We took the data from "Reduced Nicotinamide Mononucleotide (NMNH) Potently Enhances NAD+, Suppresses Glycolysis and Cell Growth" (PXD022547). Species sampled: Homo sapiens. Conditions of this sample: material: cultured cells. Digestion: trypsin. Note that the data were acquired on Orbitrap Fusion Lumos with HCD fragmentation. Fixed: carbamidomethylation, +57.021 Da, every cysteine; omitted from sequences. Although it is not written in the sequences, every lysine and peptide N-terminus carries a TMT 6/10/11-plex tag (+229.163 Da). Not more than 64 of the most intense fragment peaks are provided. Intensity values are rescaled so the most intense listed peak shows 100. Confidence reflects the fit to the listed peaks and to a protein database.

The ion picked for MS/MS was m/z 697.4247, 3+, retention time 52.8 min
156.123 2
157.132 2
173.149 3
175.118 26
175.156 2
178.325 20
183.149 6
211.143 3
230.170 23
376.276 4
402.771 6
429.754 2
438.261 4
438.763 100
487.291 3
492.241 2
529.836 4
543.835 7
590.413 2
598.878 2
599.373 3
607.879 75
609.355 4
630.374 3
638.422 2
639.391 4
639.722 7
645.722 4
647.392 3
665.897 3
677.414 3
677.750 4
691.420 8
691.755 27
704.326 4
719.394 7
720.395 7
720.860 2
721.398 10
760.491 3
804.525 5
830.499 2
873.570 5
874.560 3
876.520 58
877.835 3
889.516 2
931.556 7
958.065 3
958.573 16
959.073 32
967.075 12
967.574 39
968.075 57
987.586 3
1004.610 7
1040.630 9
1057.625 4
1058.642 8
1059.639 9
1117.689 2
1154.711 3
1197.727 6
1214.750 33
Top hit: SKSDPIMLLKDR
Confidence: 99%
Also possible: none found
Modifications: only the fixed ones
Elemental formula: C84[13C]12H167N20[15N]3O25S
Error: -0.7 ppm
Bonds covered: 7 of 11
Protein: Pyruvate dehydrogenase E1 component subunit alpha, somatic form, mitochondrial (PDHA1, P08559)
Residues: 312-323
Precursor neutral mass: 2089.252 Da
Matched peaks:
- y1, 175.12
- int PI-CO, 183.15
- int PI, 211.14
- whole tag, 230.17
- b4-H2O^2+, 429.75
- b4^2+, 438.76
- b5^2+, 487.29
- b6^2+, 543.84
- y8-H2O^2+, 598.88
- y8-NH3^2+, 599.37
- y8^2+, 607.88
- b7^2+, 609.36
- y3-NH3, 630.37
- y3, 647.39
- b8^2+, 665.90
- precursor-H2O^3+, 691.42
- precursor-NH3^3+, 691.76
- y4, 760.49
- y5, 873.57
- b4, 876.52
- b11^2+, 958.57
- b11^2+ M+1, 959.07
- y6-NH3, 987.59
- y6, 1004.61
- y7, 1117.69
- y8-NH3, 1197.73
- y8, 1214.75